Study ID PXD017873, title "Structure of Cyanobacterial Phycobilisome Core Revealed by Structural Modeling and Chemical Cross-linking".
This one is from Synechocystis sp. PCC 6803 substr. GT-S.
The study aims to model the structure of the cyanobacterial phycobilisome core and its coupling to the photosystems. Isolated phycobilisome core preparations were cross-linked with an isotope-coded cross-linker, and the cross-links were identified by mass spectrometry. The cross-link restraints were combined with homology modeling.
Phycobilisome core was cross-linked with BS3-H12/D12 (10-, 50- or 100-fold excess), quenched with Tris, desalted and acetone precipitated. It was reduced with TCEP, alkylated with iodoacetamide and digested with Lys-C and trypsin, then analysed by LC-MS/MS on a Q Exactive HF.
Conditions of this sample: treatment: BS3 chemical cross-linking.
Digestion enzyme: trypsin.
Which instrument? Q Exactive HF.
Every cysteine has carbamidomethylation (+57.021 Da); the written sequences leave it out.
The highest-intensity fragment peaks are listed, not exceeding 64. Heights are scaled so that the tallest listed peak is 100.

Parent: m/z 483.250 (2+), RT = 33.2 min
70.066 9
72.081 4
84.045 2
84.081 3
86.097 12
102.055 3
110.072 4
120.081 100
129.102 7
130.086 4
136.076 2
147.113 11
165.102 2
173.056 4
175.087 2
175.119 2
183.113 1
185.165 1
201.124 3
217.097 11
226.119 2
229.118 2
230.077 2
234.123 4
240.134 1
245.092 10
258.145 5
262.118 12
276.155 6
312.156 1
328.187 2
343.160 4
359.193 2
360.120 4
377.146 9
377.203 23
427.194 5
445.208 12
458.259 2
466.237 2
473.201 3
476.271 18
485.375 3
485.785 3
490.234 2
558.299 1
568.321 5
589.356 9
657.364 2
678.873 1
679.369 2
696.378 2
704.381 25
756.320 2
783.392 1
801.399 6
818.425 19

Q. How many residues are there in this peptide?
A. 8 amino acid residues.

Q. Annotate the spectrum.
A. 147.11 [y_1] | 276.16 [y_2] | 377.20 [y_3] | 476.27 [y_4] | 589.36 [y_5] | 704.38 [y_6] | 818.43 [y_7] | 262.12 [b_2] | 377.15 [b_3] | 490.23 [b_4] | 129.10 [y_1-H2O] | 130.09 [y_1-NH3] | 258.15 [y_2-H2O] | 359.19 [y_3-H2O] | 458.26 [y_4-H2O] | 801.40 [y_7-NH3] | 245.09 [b_2-NH3] | 360.12 [b_3-NH3] | 473.20 [b_4-NH3] | 234.12 [a_2] | 183.11 [int. VT-H2O] | 201.12 [int. VT] | 229.12 [int. DL] | 230.08 [int. ND] | 328.19 [int. DLV] | 343.16 [int. NDL] | 72.08 [immonium V] | 84.05 [immonium E-H2O] | 84.08 [immonium K-NH3] | 86.10 [immonium L/I] | 102.06 [immonium E] | 120.08 [immonium F]

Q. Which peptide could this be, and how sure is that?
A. FNDLVTEK [0.99]

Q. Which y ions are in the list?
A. y1, y2, y3, y4, y5, y6 and y7.